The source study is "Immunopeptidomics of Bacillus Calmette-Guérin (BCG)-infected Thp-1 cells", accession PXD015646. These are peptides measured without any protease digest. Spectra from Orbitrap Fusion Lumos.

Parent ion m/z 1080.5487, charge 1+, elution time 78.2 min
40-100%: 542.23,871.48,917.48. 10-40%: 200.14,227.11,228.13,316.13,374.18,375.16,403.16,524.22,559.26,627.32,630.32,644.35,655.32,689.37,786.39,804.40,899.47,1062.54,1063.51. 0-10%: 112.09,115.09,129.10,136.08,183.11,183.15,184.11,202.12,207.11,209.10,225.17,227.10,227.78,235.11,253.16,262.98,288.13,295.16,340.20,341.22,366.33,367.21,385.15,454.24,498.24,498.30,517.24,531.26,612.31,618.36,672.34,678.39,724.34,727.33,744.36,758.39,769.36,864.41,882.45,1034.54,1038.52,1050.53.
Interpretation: [-17.0265]-QGFSRINIY (0.99)
Mods: cyclisation to pyroglutamate on the N-terminus; Chemical formula: C50H73N13O14; Theoretical neutral mass: 1079.5400 Da; Error: +1.3 ppm; Intensity explained: 59%; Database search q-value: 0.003; Observed mass: 1079.541 Da
Peak labels:
112.09 → imm R-NH3
136.08 → imm Y
200.14 → int(IN-CO)
207.11 → int(FS-CO)
228.13 → int(IN)
235.11 → int(FS)
288.13 → a3
295.16 → y2
316.13 → b3
341.22 → int(INI)
375.16 → a4
385.15 → b4-H2O
403.16 → b4
531.26 → a5
542.23 → b5-NH3
559.26 → b5
644.35 → a6
655.32 → b6-NH3
672.34 → b6
678.39 → y5
758.39 → a7
769.36 → b7-NH3
786.39 → b7
871.48 → a8
899.47 → b8
1062.54 → precursor-H2O
1063.51 → precursor-NH3